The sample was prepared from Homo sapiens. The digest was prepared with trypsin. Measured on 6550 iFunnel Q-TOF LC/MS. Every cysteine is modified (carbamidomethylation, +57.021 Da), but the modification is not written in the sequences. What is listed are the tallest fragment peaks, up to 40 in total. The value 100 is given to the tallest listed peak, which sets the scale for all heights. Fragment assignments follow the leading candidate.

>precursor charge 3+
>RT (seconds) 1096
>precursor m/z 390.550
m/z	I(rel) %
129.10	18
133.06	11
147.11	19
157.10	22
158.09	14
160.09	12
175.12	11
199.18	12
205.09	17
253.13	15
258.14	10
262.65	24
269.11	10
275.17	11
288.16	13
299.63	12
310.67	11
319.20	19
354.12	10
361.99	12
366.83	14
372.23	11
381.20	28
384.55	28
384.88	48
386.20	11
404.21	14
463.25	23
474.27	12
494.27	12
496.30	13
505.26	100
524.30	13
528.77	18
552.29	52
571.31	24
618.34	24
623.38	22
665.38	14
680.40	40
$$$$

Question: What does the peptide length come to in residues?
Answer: Its length is 10 residues.

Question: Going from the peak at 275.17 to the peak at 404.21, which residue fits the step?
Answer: Between the peaks lies a gap of 129.04, matching glutamate (E), for which the residue mass is 129.04.

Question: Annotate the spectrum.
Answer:
| m/z | ion |
|---|---|
| 147.11 | y1 |
| 275.17 | y2 |
| 404.21 | y3 |
| 505.26 | y4 |
| 253.13 | y4++ |
| 618.34 | y5 |
| 463.25 | y8++ |
| 528.77 | y9++ |
| 552.29 | b5 |
| 665.38 | b6 |
| 129.10 | y1-H2O |
| 258.14 | y2-NH3 |
| 386.20 | y3-H2O |
| 524.30 | a5 |
| 384.55 | p-H2O+++ |
| 384.88 | p-NH3+++ |

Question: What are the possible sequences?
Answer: LMHGILTEQK (0.99)

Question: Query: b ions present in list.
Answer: b5 and b6.

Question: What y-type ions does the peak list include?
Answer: y1, y2, y3, y4, y5, y8 and y9.

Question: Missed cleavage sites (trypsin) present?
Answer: The peptide contains none.